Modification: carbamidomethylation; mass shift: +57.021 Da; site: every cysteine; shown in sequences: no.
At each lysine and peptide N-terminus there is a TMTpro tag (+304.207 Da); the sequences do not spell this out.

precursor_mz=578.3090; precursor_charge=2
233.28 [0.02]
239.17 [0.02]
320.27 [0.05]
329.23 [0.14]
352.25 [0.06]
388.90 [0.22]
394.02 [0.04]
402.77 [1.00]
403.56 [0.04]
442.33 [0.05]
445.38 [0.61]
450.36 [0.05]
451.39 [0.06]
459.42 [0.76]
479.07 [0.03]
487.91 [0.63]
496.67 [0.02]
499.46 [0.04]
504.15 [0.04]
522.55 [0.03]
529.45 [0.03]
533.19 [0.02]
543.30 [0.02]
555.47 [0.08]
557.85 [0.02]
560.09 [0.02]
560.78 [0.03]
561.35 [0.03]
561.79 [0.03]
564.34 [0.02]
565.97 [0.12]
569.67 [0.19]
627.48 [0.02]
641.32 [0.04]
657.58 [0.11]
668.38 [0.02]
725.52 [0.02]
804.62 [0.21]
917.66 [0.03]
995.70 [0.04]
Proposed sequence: HSQFIGY
Confidence: very high
Lower-ranked matches: none in contention
Elemental formula: C48[13C]7H79N11[15N]2O14
Stretches of unproven order: none
Interpreted peaks: b(4)^2 = 402.77, b(5)^2 = 459.42, b(6)^2 = 487.91, b(4) = 804.62, precursor-18^2 = 569.67, b(3) = 657.58, y(3) = 352.25, b(1) = 442.33, y(4) = 499.46, b(2) = 529.45, b(5) = 917.66, y(5) = 627.48, y(2) = 239.17

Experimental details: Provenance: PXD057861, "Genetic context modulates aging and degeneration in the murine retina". The sample comes from Mus musculus. Proteins were subjected to digestion with trypsin. Instrument: Orbitrap Eclipse, CID. The fragment scans are low resolution (about ±0.5 m/z).